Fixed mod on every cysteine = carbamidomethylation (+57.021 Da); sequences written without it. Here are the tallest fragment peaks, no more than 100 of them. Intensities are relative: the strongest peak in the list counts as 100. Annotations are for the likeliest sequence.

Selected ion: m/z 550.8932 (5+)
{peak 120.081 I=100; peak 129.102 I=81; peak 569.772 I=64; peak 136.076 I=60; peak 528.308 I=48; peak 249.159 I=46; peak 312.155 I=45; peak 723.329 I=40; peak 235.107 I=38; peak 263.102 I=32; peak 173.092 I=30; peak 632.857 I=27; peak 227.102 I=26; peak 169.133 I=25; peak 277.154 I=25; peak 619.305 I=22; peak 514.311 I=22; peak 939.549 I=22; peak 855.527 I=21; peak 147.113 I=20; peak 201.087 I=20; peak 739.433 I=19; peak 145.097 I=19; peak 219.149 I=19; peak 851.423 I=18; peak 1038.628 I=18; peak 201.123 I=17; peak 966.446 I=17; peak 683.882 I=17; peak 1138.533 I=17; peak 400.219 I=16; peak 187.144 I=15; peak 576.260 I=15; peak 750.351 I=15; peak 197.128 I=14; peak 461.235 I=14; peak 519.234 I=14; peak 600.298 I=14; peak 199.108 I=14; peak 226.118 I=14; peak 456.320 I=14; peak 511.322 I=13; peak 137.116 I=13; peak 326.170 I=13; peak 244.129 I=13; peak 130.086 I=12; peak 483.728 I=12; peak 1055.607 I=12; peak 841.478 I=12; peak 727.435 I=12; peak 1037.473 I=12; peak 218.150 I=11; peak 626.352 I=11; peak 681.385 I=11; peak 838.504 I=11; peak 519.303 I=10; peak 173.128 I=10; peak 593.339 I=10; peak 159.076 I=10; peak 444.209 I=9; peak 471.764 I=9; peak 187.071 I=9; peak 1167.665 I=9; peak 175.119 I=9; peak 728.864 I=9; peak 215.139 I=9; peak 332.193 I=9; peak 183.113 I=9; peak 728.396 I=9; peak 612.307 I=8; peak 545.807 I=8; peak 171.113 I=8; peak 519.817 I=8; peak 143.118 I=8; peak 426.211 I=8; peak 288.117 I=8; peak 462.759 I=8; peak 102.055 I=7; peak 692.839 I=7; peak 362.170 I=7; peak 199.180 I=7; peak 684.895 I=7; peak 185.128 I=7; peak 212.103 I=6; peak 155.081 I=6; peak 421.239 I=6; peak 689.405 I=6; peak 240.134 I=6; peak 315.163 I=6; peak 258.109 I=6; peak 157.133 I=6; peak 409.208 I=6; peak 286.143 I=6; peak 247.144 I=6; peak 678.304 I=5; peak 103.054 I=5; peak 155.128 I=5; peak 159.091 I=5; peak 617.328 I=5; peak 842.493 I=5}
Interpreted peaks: 147.113: y1, 218.150: y2, 332.193: y3, 461.235: y4, 576.260: y5, 723.329: y6, 362.170: y6 2+, 851.423: y7, 426.211: y7 2+, 966.446: y8, 483.728: y8 2+, 1138.533: y10, 569.772: y10 2+, 619.305: y11 2+, 692.839: y12 2+, 750.351: y13 2+, 201.087: b2, 444.209: b4, 600.298: b6, 728.396: b7, 841.478: b8, 421.239: b8 2+, 471.764: b9 2+, 1055.607: b10, 528.308: b10 2+, 683.882: b13 2+, 129.102: y1-H2O, 130.086: y1-NH3, 201.123: y2-NH3, 315.163: y3-NH3, 312.155: b3-NH3, 462.759: b9-H2O 2+, 519.303: b10-H2O 2+, 173.092: a2, 159.076: AD-CO internal, 169.133: PV-CO internal, 187.071: AD internal, 187.144: IT-CO internal, 197.128: PV internal, 215.139: IT internal, 219.149: FV-CO internal, 235.107: DF-CO internal, 244.129: KN(deam) internal, 247.144: FV internal, 263.102: DF internal, 288.117: TAD internal, 400.219: KN(deam)GV internal, 456.320: KITL internal, 102.055: immonium E, 120.081: immonium F
Possible sequences:
1. AEKN(deam)GVKITLPVDFVTADKFDENAK	near certain
PTMs: deamidation on N4 | Formula: C123H196N30O41 | Calculated monoisotopic mass: 2749.4174 Da | Precursor error: +4.4 ppm | Share of listed intensity explained: 61% | Bonds covered: 19 of 24 | Taxon: Homo sapiens

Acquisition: Organism: Homo sapiens. Experimental condition: material: breast tumour tissue (FFPE) spiked with super-SILAC mix. Digestion of the proteins employed trypsin. These are HCD spectra.